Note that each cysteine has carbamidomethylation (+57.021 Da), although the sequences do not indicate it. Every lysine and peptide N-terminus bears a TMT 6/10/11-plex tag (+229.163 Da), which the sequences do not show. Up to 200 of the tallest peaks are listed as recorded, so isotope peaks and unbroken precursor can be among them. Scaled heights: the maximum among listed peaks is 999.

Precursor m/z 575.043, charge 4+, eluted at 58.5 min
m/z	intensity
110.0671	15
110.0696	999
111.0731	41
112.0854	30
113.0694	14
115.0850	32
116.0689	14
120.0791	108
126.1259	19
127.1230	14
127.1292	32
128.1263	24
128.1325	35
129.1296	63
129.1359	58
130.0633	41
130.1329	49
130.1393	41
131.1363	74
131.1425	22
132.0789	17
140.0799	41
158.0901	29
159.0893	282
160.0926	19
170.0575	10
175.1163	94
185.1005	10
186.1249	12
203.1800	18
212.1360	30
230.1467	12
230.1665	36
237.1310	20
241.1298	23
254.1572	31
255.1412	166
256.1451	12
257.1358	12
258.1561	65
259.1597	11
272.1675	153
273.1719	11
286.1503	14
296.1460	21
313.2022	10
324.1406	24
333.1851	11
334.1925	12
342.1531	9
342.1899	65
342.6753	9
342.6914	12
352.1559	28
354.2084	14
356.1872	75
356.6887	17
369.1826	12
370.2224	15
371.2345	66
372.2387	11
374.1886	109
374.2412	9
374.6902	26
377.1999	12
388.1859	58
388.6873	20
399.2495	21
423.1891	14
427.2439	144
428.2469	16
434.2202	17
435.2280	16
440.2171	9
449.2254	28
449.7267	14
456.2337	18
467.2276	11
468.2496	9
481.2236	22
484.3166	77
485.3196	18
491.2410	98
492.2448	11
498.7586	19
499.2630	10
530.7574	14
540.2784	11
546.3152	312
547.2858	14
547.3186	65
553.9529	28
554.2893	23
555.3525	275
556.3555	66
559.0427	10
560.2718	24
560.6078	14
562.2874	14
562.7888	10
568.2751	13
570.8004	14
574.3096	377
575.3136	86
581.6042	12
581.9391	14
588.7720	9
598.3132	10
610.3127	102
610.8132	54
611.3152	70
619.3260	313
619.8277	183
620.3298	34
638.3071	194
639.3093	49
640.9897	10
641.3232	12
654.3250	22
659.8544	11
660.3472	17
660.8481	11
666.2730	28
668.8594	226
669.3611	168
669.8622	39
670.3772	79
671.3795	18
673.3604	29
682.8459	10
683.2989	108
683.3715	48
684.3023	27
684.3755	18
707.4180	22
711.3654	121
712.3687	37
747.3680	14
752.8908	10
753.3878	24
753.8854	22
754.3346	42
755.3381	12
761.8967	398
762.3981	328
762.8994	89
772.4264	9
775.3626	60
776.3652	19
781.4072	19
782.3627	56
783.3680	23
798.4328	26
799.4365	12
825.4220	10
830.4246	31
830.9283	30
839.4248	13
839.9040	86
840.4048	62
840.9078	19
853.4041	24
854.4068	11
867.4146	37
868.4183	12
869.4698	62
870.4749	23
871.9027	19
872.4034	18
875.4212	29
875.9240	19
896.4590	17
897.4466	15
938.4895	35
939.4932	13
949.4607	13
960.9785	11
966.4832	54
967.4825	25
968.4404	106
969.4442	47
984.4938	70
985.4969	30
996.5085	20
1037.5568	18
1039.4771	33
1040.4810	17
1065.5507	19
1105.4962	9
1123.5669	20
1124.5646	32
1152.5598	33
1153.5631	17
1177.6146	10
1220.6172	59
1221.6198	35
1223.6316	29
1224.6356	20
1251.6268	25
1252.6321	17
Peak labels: y1 +R at 175.1163 | y2 +P at 272.1675 | y3 +V at 371.2345 | y4 +L at 484.3166 | y5 +A at 555.3525 | y6 +D at 670.3772 | y7 +Q at 798.4328 | y8 +A at 869.4698 | y9 +D at 984.4938 | y10²⁺ +R at 570.8004 | y11²⁺ +P at 619.3260 | y12²⁺ +V at 668.8594 | y13²⁺ +W at 761.8967 | y14²⁺ +H at 830.4246 | y14³⁺ at 553.9529 | y17²⁺ +GGF at 960.9785 | y17³⁺ at 640.9897 | b1 +M(ox) at 377.1999 | b2 +G at 434.2202 | b3 +G at 491.2410 | b4 +F at 638.3071 | b5 +H at 775.3626 | b5²⁺ at 388.1859 | b6²⁺ +W at 481.2236 | b7²⁺ +V at 530.7574 | b13²⁺ at 871.9027 | b13³⁺ at 581.6042 | y1-NH3 at 158.0901 | y2-H2O at 254.1572 | y2-NH3 at 255.1412 | y3-NH3 at 354.2084 | y7-NH3 at 781.4072 | y9-H2O at 966.4832 | y10-NH3 at 1123.5669 | y10-NH3²⁺ at 562.2874 | y11-NH3 at 1220.6172 | y12-H2O²⁺ at 659.8544 | y12-NH3²⁺ at 660.3472 | y13-H2O²⁺ at 752.8908 | y13-NH3²⁺ at 753.3878 | b2-CH4SO at 370.2224 | b3-CH4SO at 427.2439 | b4-CH4SO at 574.3096 | b5-CH4SO at 711.3654 | b6-CH4SO at 897.4466 | b7-CH4SO at 996.5085 | a4 at 610.3127 | a5 at 747.3680 | p-CH4SO⁴⁺ at 559.0427 | internal WV-CO at 258.1561 | internal WV at 286.1503 | internal HW-CO at 296.1460 | internal HW at 324.1406 | internal GFH at 342.1531 | internal PRD at 369.1826 | internal PRDA at 440.2171 | internal VPRD at 468.2496 | internal PRDAQ at 568.2751 | internal PRDAQD at 683.2989 | immonium H at 110.0696 | immonium R-NH3 at 112.0854 | immonium F at 120.0791 | immonium W at 159.0893 | intact tag at 230.1665 | reporter at 126.1259 | reporter at 127.1230 | reporter at 127.1292 | reporter at 128.1263 | reporter at 128.1325 | reporter at 129.1296 | reporter at 129.1359 | reporter at 130.1329 | reporter at 130.1393 | reporter at 131.1363 | reporter at 131.1425 | immonium H M+1 at 111.0731 | immonium W M+1 at 160.0926 | y2-NH3 M+1 at 256.1451 | internal WV-CO M+1 at 259.1597 | y2 M+1 at 273.1719 | y3 M+1 at 372.2387 | b5²⁺ M+1 at 388.6873 | b3-CH4SO M+1 at 428.2469 | y4 M+1 at 485.3196 | b3 M+1 at 492.2448 | y14³⁺ M+1 at 554.2893 | y5 M+1 at 556.3555 | y10-NH3²⁺ M+1 at 562.7888 | b4-CH4SO M+1 at 575.3136 | b13³⁺ M+1 at 581.9391 | a4 M+1 at 611.3152 | y11²⁺ M+1 at 619.8277 | y11²⁺ M+2 at 620.3298 | b4 M+1 at 639.3093 | y17³⁺ M+1 at 641.3232 | y12-NH3²⁺ M+1 at 660.8481 | y12²⁺ M+1 at 669.3611 | y12²⁺ M+2 at 669.8622 | y6 M+1 at 671.3795 | internal PRDAQD M+1 at 684.3023 | b5-CH4SO M+1 at 712.3687 | y13-NH3²⁺ M+1 at 753.8854 | y13²⁺ M+1 at 762.3981 | y13²⁺ M+2 at 762.8994 | b5 M+1 at 776.3652 | y7 M+1 at 799.4365 | y14²⁺ M+1 at 830.9283 | y8 M+1 at 870.4749 | b13²⁺ M+1 at 872.4034 | y9-H2O M+1 at 967.4825 | y9 M+1 at 985.4969 | y11-NH3 M+1 at 1221.6198
Proposed peptide: M(ox)GGFHWVPRDAQDALVPR
Est. probability: 99%
Chemical formula: C100[13C]4H158N29[15N]O27S | Observed mass: 2296.143 Da | Residues the ladder does not order: none

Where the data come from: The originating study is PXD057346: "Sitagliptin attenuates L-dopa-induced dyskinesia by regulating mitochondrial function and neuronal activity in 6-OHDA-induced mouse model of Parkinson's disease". Source species: Mus musculus. Sample conditions: run type: fraction series; material: striatum; mixed conditions: vehicle + L-dopa and sitagliptin + L-dopa; fraction: fraction 07. Enzyme: trypsin. Mass spectrometer Orbitrap Exploris 240, fragmentation HCD.